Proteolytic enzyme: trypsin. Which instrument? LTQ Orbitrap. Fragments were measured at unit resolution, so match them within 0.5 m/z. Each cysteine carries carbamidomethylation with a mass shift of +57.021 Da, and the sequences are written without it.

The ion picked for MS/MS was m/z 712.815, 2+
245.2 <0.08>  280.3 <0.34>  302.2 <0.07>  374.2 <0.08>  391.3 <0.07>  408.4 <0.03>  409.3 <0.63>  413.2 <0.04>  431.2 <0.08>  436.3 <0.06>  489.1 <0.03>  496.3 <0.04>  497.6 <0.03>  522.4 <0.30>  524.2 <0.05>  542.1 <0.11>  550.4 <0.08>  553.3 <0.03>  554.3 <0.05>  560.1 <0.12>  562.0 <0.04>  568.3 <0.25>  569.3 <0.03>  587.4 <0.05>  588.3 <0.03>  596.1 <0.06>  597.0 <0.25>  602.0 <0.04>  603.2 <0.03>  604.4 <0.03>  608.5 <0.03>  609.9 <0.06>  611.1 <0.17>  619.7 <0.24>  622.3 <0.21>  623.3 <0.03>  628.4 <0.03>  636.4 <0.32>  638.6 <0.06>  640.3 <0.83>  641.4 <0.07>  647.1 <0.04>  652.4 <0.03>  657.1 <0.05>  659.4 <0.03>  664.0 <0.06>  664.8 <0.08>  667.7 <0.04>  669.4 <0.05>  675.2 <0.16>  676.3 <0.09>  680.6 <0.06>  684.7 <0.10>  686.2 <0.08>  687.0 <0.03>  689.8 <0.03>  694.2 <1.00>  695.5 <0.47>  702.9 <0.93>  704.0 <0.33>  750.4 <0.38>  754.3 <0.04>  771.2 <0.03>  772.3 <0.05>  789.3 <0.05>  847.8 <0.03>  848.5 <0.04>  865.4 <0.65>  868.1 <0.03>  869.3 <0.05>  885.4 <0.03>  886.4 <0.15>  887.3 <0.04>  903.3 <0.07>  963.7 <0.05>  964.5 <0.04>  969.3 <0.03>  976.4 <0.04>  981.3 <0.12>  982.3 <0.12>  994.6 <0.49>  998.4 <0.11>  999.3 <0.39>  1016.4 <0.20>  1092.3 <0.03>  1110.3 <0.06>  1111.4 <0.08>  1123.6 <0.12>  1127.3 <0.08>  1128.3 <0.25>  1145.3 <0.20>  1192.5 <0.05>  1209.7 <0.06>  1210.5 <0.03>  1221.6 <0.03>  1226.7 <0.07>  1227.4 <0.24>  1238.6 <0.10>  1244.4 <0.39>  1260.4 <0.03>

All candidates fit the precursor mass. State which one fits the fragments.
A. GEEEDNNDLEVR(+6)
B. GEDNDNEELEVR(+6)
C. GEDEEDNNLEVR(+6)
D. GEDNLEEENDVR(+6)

Which one? C, GEDEEDNNLEVR(+6). Matched ions (b and y): 12 for A, 13 for B, 22 for C and 10 for D.

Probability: 0.99
Peak annotations:
* 280.3 = y2+
* 409.3 = y3+
* 522.4 = y4+
* 636.4 = y5+
* 750.4 = y6+
* 865.4 = y7+
* 994.6 = y8+
* 1123.6 = y9+
* 1238.6 = y10+
* 619.7 = y10++
* 684.7 = y11++
* 302.2 = b3+
* 431.2 = b4+
* 560.1 = b5+
* 675.2 = b6+
* 789.3 = b7+
* 903.3 = b8+
* 1016.4 = b9+
* 1145.3 = b10+
* 1244.4 = b11+
* 391.3 = y3-H2O+
* 848.5 = y7-NH3+
* 976.4 = y8-H2O+
* 1221.6 = y10-NH3+
* 413.2 = b4-H2O+
* 542.1 = b5-H2O+
* 657.1 = b6-H2O+
* 771.2 = b7-H2O+
* 772.3 = b7-NH3+
* 885.4 = b8-H2O+
* 886.4 = b8-NH3+
* 998.4 = b9-H2O+
* 999.3 = b9-NH3+
* 1127.3 = b10-H2O+
* 1128.3 = b10-NH3+
* 1227.4 = b11-NH3+
* 676.3 = b6+ iso1
* 887.3 = b8-NH3+ iso1